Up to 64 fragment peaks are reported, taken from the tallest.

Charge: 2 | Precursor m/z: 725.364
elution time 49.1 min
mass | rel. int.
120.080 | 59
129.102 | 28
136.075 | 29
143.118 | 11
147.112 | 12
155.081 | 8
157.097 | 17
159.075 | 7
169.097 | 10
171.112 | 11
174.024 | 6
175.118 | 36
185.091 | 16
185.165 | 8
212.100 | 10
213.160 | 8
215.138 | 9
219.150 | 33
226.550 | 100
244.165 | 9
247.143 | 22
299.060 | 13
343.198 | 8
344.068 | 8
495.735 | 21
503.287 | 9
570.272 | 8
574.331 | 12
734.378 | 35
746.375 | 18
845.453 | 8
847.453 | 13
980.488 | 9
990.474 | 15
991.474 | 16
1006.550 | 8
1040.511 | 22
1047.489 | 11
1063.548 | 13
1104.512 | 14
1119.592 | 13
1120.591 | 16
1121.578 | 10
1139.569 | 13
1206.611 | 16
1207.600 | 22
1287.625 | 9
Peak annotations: 175.12 is y1 +R, 503.29 is y5, 574.33 is y6 +A, 746.38 is y8 +GD, 990.47 is y10 +PM(+15.99), 495.74 is y10²⁺, 1047.49 is y11 +G, 1104.51 is y12 +G, 247.14 is b2 +FV, 1040.51 is y12-CH4SO, 1139.57 is y13-CH4SO, 219.15 is a2, 212.10 is GGP internal, 343.20 is AGLT internal, 120.08 is imm. F, 991.47 is y10 iso1
Putative peptide: FVVGGPM(+15.99)GDAGLTGR
ID confidence: firm
Molecular formula: C62H100N18O20S
Calculated mass: 1448.7082 Da
Intensity explained: 39%
Neutral mass: 1448.713 Da
Order not fixed by the main ion series: F1-V2, P6-M7, G8-D9, G11-G14

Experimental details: Proteins recovered from the wall material of a royal tomb were analysed by metaproteomics, without prior assumptions, to identify proteins and their taxonomic origins and so reconstruct the materials used in consecration rituals. One wall sample was prepared with short or long SDS-PAGE migration, with or without cysteine-modifying reagents. Sample details: material: tomb wall material. Proteolytic enzyme: trypsin. Which instrument and fragmentation? Orbitrap Exploris 480 and HCD.